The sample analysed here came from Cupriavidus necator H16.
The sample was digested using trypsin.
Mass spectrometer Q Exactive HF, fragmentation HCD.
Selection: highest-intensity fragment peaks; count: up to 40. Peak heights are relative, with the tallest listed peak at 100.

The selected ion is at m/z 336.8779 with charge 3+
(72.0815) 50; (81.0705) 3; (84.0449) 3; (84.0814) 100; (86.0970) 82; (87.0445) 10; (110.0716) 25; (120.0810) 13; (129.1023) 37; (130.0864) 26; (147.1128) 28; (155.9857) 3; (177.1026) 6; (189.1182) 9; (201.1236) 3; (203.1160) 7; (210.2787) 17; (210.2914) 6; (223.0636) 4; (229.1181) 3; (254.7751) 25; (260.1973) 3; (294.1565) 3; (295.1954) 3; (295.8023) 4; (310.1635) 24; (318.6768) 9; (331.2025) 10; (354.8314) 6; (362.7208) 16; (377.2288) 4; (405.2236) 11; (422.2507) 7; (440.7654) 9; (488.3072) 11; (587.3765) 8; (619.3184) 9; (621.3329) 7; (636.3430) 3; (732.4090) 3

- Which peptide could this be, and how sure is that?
  KGVHVDLIK
Estimated confidence: firm

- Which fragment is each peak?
  V immonium = 72.0815, K-NH3 immonium = 84.0814, L/I immonium = 86.0970, H immonium = 110.0716, y1-H2O = 129.1023, y1-NH3 = 130.0864, y1 = 147.1128, int. DL-CO = 201.1236, b4-NH3++ = 203.1160, int. DL = 229.1181, y2 = 260.1973, int. GVH = 294.1565, b6-NH3++ = 310.1635, b6++ = 318.6768, parent-NH3+++ = 331.2025, y6++ = 362.7208, b4-NH3 = 405.2236, b4 = 422.2507, y8++ = 440.7654, y4 = 488.3072, y5 = 587.3765, b6-NH3 = 619.3184, b6 = 636.3430, b7-NH3 = 732.4090

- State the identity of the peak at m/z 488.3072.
  m/z: 488.3072 | Ion: y4 | Description: the last 4 residues (DLIK), charge 1+

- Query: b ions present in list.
  b4 and b6.

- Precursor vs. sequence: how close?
  Referenced to the computed m/z of 336.8782, the error is -0.9 ppm.

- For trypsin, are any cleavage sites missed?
  1: after K1.